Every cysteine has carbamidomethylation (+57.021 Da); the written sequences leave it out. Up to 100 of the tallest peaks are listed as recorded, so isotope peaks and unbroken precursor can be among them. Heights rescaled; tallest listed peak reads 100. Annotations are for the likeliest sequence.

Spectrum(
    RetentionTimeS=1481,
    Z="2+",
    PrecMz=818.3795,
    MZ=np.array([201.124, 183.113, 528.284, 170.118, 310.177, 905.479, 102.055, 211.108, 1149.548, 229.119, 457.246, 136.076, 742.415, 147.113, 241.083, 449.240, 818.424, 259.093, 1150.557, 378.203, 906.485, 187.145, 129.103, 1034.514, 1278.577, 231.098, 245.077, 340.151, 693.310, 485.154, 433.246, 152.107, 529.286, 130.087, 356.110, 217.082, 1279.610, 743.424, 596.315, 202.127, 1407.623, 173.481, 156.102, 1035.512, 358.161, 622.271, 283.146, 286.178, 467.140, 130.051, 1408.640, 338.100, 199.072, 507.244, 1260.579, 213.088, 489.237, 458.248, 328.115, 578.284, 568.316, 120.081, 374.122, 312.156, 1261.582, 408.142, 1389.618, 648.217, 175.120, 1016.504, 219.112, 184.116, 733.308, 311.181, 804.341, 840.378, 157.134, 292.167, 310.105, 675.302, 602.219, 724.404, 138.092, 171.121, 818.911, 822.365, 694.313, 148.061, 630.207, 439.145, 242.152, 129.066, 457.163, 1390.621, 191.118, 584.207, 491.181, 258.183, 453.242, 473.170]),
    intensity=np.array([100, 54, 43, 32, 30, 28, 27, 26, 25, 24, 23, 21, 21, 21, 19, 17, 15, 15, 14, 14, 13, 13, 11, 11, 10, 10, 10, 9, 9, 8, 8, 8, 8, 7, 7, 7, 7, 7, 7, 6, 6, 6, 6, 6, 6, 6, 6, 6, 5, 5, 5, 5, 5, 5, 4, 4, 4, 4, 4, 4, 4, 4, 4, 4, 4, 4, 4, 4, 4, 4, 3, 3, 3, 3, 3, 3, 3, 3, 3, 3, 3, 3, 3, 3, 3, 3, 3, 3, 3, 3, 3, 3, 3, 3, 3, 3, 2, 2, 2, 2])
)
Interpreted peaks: 147.113 y1+; 310.177 y2+; 457.246 y3+; 528.284 y4+; 742.415 y5+; 905.479 y6+; 453.242 y6++; 1034.514 y7+; 1149.548 y8+; 1278.577 y9+; 1407.623 y10+; 229.119 b2+; 358.161 b3+; 129.103 y1-H2O+; 130.087 y1-NH3+; 292.167 y2-H2O+; 1016.504 y7-H2O+; 1260.579 y9-H2O+; 1389.618 y10-H2O+; 211.108 b2-H2O+; 340.151 b3-H2O+; 102.055 a1+; 201.124 a2+; 191.118 internal AF-CO; 217.082 internal ED-CO; 219.112 internal AF; 231.098 internal EE-CO; 241.083 internal EE-H2O; 245.077 internal ED; 258.183 internal K[hydroxyisobutyryl]A-CO; 259.093 internal EE; 286.178 internal K[hydroxyisobutyryl]A; 356.110 internal EED-H2O; 374.122 internal EED; 378.203 internal YK[hydroxyisobutyryl]; 408.142 internal DEY; 433.246 internal K[hydroxyisobutyryl]AF; 449.240 internal YK[hydroxyisobutyryl]A; 489.237 internal EYK[hydroxyisobutyryl]-H2O; 507.244 internal EYK[hydroxyisobutyryl]; 578.284 internal EYK[hydroxyisobutyryl]A; 622.271 internal DEYK[hydroxyisobutyryl]; 120.081 F immonium; 136.076 Y immonium; 202.127 a2+ isotope; 311.181 y2+ isotope; 458.248 y3+ isotope; 529.286 y4+ isotope; 743.424 y5+ isotope; 906.485 y6+ isotope; 1035.512 y7+ isotope; 1150.557 y8+ isotope; 1261.582 y9-H2O+ isotope; 1390.621 y10-H2O+ isotope
Potential peptides:
  EVEEDEYK[hydroxyisobutyryl]AFYK 90%
Molecular formula: C75H106N14O27
Calculated monoisotopic mass: 1634.7352 Da
Error: +5.7 ppm
Bond coverage: 10 of 11
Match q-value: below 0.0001
Organism: Mus musculus

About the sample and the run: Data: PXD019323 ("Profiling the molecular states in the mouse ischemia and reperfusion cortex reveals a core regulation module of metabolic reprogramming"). The sample material stems from Mus musculus. Enzymatic digestion was performed using trypsin. The spectra come from Q Exactive Plus, and fragmentation was by HCD.